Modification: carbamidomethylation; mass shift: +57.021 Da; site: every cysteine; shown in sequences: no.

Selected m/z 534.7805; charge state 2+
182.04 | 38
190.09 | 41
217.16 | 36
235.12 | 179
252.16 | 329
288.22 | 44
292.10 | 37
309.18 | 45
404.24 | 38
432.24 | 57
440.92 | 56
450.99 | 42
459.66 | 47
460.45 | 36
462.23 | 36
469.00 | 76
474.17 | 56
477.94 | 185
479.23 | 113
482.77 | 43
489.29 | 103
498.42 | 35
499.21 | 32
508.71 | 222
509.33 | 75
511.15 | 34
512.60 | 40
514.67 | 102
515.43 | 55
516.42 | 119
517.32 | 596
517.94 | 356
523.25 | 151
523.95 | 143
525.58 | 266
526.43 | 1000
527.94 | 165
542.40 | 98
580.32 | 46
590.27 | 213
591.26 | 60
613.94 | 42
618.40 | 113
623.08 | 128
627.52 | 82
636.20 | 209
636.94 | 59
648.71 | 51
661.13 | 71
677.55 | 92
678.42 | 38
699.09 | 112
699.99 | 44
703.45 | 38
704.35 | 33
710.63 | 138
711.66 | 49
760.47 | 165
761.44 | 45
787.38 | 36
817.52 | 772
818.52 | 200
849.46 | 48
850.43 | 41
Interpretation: NHGGITGSRGL
Confidence in the match: firm, 99%
Modified residues: none | Molecular formula: C43H73N17O15 | Calculated monoisotopic mass: 1067.5472 Da | Mass error: -0.7 ppm | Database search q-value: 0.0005 | Protein match: IgGFc-binding protein (FCGBP, Q9Y6R7) | Protein positions: 279-289 | Protein's organism: Homo sapiens | Precursor neutral mass: 1067.546 Da | Residues whose order the peaks leave open: S8-L11
Ion assignments:
235.12	b2-17
252.16	b2
292.10	b3-17
309.18	b3
432.24	y4
462.23	b5-17
477.94	y10^2
479.23	b5
489.29	y5
580.32	b6
590.27	y6
591.26	y6 M+1
703.45	y7
760.47	y8
761.44	y8 M+1
817.52	y9
818.52	y9 M+1

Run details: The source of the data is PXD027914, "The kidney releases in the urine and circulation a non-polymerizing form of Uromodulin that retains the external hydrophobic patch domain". organism=Homo sapiens. Sample conditions: method: Orbitrap Fusion Lumos, chymotrypsin digest, CID. Proteolysis: chymotrypsin. Dissociation method: CID. MS2 resolution: low (0.5 m/z tolerance).